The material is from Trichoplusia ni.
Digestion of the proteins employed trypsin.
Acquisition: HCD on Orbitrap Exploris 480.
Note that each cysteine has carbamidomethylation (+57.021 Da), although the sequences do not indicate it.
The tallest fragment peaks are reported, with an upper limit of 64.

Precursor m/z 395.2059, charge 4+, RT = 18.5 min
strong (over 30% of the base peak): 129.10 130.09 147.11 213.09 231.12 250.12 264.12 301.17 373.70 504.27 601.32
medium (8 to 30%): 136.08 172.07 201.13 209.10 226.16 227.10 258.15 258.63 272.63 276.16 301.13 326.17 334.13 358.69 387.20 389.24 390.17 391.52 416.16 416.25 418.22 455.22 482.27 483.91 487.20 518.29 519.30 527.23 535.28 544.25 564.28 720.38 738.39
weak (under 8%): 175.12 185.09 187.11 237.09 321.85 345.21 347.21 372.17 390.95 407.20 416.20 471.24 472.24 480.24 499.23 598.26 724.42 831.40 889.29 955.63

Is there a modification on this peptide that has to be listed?
Nope.

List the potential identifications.
KDYHAPKHPDLEK
Assignment confidence: firm, 99%

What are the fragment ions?
129.10 y1-H2O, 130.09 y1-NH3, 136.08 immonium Y, 147.11 y1, 185.09 int PD-CO, 209.10 int HA, 213.09 int PD, 226.16 int PK, 227.10 b2-NH3, 258.15 y2-H2O, 264.12 b4-NH3 2+, 272.63 b4 2+, 276.16 y2, 301.13 int YH, 301.17 y5 2+, 321.85 y8 3+, 326.17 int PDL, 372.17 int YHA, 389.24 y3, 390.17 b3-NH3, 390.95 precursor-NH3 4+, 407.20 b3, 416.16 int DYH, 455.22 int PDLE, 482.27 y8 2+, 483.91 y12 3+, 487.20 int DYHA, 504.27 y4, 527.23 b4-NH3, 544.25 b4, 598.26 b5-NH3, 601.32 y5, 720.38 y6-H2O, 738.39 y6